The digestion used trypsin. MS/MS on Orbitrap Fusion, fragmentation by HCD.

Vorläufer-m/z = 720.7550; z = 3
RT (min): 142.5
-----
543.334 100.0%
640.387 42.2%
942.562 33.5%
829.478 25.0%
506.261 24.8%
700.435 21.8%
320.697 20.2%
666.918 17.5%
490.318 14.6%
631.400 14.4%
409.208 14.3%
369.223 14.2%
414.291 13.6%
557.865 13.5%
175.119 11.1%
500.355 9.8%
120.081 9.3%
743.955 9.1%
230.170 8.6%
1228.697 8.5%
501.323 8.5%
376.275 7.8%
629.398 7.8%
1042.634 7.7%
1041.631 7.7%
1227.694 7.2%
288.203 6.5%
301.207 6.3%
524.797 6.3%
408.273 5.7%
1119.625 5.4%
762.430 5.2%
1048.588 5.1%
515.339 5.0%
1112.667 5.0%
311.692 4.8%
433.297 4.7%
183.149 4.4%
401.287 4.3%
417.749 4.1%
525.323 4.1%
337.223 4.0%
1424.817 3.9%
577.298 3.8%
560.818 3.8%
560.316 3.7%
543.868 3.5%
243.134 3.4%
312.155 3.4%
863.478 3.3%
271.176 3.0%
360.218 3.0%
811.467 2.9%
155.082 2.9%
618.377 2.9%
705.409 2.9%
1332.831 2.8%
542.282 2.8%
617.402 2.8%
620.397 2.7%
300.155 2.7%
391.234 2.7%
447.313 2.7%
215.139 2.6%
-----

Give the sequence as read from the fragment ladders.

Precursor: m/z 720.7550; charge: 3+; neutral mass: 2159.243 Da.

y-ion ladder, read starting at the C-terminus, from H2O plus a proton (19.018):
y1 175.119: +156.101 = R
y2 288.203: +113.084 = L/I
y3 401.287: +113.084 = L/I
y4 500.355: +99.068 = V
y5 629.398: +129.043 = E
y6 700.435: +71.037 = A
y7 829.478: +129.043 = E
y8 942.562: +113.084 = L/I
y9 1041.631: +99.069 = V
y10 1112.667: +71.036 = A
y11 1227.694: +115.027 = D
Intact peptide (MH+) less the final y ion: 932.56 = an unread stretch

Stepping through the b ions from the N-terminus, beginning from a proton (1.007):
b1 301.207: +300.200 = A with the terminal +229.16
b2 414.291: +113.084 = L/I
b3 543.334: +129.043 = E
b4 640.387: +97.053 = P
b ion 1048.588: +408.201 = an unread stretch
b ion 1119.625: +71.037 = A

From b 640.387, y 1227.694 and the neutral mass: 293.18 = tentatively H + R, order unknown

So far the sequence reads (tmt)-ALEP[293.18 Da]DAVLEAEVLLR, with masses in place of the unread parts. L is written for L/I.

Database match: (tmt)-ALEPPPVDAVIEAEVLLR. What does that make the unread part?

293.18 = PPV (calculated 293.174)
Total: 2159.240 Da calculated, 2159.243 Da from the precursor.

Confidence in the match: 99%
Annotated peaks:
175.119  y_1
215.139  int LE-CO
230.170  tag ion
243.134  int LE
271.176  y_2-NH3
288.203  y_2
300.155  int AEV
301.207  b_1
312.155  int PVD
391.234  int PPPV
401.287  y_3
409.208  int PPVD
414.291  b_2
500.355  y_4
506.261  int PPPVD
515.339  a_3
525.323  b_3-H2O
543.334  b_3
577.298  int PPPVDA
629.398  y_5
640.387  b_4
700.435  y_6
811.467  y_7-H2O
829.478  y_7
942.562  y_8
1041.631  y_9
1042.634  y_9+i
1048.588  b_8
1112.667  y_10
1119.625  b_9
1227.694  y_11
1228.697  y_11+i